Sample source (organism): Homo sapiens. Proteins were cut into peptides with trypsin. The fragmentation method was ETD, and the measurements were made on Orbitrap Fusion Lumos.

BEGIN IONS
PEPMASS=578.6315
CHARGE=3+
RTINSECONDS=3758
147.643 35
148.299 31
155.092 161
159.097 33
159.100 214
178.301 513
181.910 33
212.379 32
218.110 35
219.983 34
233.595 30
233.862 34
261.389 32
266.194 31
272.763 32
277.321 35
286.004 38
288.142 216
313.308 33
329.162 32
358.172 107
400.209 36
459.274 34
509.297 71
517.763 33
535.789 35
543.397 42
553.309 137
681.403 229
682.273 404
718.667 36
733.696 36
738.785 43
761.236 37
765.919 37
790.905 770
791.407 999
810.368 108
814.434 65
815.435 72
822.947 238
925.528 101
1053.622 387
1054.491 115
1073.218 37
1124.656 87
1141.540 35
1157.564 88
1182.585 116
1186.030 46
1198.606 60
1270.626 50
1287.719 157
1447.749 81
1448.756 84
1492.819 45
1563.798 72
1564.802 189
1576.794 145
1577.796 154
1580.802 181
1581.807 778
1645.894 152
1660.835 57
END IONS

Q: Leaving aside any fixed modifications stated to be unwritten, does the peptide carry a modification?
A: Yes. Modification list: carbamidomethylation on C12.

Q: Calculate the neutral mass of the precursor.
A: Using (m/z − 1.00728) × 3, the mass is 1732.873 Da.

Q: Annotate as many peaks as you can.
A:
y9+	1198.61
z1+ +R	159.10
z2+ +E	288.14
z5+ +AYC(+57.02)	682.27
z6+ +K	810.37
z8+ +LM	1054.49
z9+ +K	1182.59
z13+	1580.80
z13++	790.91
c1+ +H	155.09
c5+	553.31
c6+ +K	681.40
c8+ +LM	925.53
c9+ +K	1053.62
c10+ +A	1124.66
c11+ +Y	1287.72
c12+ +C(+57.02)	1447.75
c13+ +E	1576.79
z10+H+	1270.63
z13+H+	1581.81
z13++ M+1	791.41
c12+ M+1	1448.76
c13+ M+1	1577.80

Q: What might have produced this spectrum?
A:
- HTPLSKLMKAYC(+57.02)ER [near certain, 99%]

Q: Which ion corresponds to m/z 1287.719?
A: m/z 1287.719, ion c11+, the first 11 residues (HTPLSKLMKAY), charge 1+.

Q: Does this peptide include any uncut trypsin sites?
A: Missed after K6 and K9; count 2.

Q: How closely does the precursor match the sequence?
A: Expected m/z 578.6324; deviation -1.5 ppm.

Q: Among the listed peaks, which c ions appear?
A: c1, c5, c6, c8, c9, c10, c11, c12 and c13.